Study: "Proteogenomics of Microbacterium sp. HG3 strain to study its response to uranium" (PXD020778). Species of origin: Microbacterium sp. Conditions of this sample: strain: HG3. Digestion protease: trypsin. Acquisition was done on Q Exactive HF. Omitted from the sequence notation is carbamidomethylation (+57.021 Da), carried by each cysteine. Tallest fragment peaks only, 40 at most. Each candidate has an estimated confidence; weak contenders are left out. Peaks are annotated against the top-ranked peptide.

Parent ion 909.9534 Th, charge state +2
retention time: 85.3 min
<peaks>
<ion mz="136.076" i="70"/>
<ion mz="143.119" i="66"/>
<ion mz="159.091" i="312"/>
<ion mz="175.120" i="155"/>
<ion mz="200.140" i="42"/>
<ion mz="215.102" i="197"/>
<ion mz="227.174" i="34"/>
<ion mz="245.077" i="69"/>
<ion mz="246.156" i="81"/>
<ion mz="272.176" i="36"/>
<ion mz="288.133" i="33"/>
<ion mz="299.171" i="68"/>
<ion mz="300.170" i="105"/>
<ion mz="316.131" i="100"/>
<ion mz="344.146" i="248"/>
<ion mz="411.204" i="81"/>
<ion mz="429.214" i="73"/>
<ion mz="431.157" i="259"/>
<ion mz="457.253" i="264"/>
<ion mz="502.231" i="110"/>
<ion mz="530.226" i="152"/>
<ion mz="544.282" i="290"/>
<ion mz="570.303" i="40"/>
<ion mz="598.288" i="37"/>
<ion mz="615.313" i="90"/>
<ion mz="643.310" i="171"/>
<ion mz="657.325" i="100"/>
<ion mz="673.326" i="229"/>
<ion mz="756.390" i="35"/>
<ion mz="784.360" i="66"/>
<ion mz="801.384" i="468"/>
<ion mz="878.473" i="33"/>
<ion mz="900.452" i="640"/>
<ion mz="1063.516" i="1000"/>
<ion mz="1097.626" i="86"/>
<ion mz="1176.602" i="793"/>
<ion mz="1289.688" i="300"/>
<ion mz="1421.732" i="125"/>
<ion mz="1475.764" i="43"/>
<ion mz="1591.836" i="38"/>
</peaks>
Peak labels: 1063.516 is y9+, 1176.602 is y10+, 900.452 is y8+, 801.384 is y7+, 159.091 is imm(W), 1289.688 is y11+, 544.282 is y5+, 457.253 is y4+, 431.157 is DEW internal, 344.146 is b3+, 673.326 is y6+, 215.102 is b2+, 643.310 is b5+, 175.120 is y1+, 530.226 is b4+, 502.231 is a4+, 300.170 is WL internal, 316.131 is EW internal, 615.313 is a5+, 246.156 is y2+, 411.204 is EWL-H2O internal, 429.214 is EWL internal, 136.076 is imm(Y), 245.077 is DE internal, 784.360 is y7-NH3+, 1475.764 is y12+, 272.176 is WL-CO internal, 756.390 is b6+, 227.174 is LL internal, 288.133 is EW-CO internal
Best candidate: VDEWLLYVQESPNAR
Match confidence: firm
Alternative assignments: none
Mods: none
Monoisotopic mass: 1817.8948 Da
Mass error: -1.4 ppm
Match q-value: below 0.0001
Observed mass: 1817.892 Da
Another precursor seems to contribute: QVAVSEDVILIDQYAR (2+, m/z 909.98): 299.171 is b3+, 878.473 is y7+, 1421.732 is y12+, 1591.836 is y14+